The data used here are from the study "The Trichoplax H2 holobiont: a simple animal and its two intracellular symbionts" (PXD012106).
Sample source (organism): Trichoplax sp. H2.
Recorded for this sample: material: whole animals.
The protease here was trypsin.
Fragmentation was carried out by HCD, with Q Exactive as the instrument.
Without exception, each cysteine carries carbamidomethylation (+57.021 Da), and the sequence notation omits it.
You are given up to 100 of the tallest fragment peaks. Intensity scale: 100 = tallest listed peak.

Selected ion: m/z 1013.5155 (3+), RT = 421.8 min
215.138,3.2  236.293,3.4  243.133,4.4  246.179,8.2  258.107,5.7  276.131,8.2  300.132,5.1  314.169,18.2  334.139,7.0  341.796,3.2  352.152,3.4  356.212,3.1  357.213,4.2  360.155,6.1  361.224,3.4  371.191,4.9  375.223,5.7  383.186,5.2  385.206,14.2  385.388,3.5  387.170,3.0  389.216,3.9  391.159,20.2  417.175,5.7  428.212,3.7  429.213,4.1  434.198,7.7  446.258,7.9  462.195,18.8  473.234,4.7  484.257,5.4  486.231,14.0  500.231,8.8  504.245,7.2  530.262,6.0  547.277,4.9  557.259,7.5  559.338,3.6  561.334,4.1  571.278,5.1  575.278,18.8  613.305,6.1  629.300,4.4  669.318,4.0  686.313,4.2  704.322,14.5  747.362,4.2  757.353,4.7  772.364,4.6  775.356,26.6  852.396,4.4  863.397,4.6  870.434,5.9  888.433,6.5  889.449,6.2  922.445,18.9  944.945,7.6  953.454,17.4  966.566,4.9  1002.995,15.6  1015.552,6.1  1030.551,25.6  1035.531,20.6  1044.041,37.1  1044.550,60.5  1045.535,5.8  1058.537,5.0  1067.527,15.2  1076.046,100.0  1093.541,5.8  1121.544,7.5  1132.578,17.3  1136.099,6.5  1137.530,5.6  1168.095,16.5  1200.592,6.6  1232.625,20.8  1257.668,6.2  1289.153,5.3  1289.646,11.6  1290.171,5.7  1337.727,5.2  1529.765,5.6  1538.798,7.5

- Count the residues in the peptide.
  Number of residues: 29.

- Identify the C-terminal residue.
  Lysine, K.

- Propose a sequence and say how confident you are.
  GFADALEAIPMALAENSGLHPIM[Oxidation]NLAEVK 0.99

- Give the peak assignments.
  internal-LE-CO at 215.14; internal-LE at 243.13; y(2) at 246.18; internal-ADA at 258.11; b(3) at 276.13; internal-ALE at 314.17; internal-FAD at 334.14; y(3)-H2O at 357.21; internal-ADAL at 371.19; y(3) at 375.22; internal-ALEA at 385.21; b(4) at 391.16; internal-LAEN at 428.21; a(5) at 434.20; y(4) at 446.26; b(5) at 462.20; internal-PMALA at 484.26; b(6)-H2O at 557.26; y(5) at 559.34; b(6) at 575.28; b(7)-H2O at 686.31; b(7) at 704.32; a(8) at 747.36; b(8)-H2O at 757.35; b(8) at 775.36; b(9)-H2O at 870.43; b(9) at 888.43; y(9) at 1030.55; y(20)-CH4SO++ at 1044.04; y(20)-CH4SO++ isotope at 1044.55; y(20)-NH3++ at 1067.53; y(20)++ at 1076.05; y(21)++ at 1132.58; y(22)-CH4SO++ at 1136.10; y(22)++ at 1168.10; y(23)++ at 1232.63; y(24)++ at 1289.15; y(24)++ isotope at 1289.65; y(12) at 1337.73; y(14) at 1538.80

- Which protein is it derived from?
  T-complex protein 1 subunit epsilon (TRIADDRAFT_37252, B3RQ14, Trichoplax adhaerens), residues 451 to 479.

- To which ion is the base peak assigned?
  m/z: 1076.046 | Ion: y(20)++ | Description: the last 20 residues (PMALAENSGLHPIMNLAEVK), charge 2+

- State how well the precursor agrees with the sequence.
  The m/z calculates to 1013.5157, so the error is -0.2 ppm.

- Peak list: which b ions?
  b3, b4, b5, b6, b7, b8 and b9.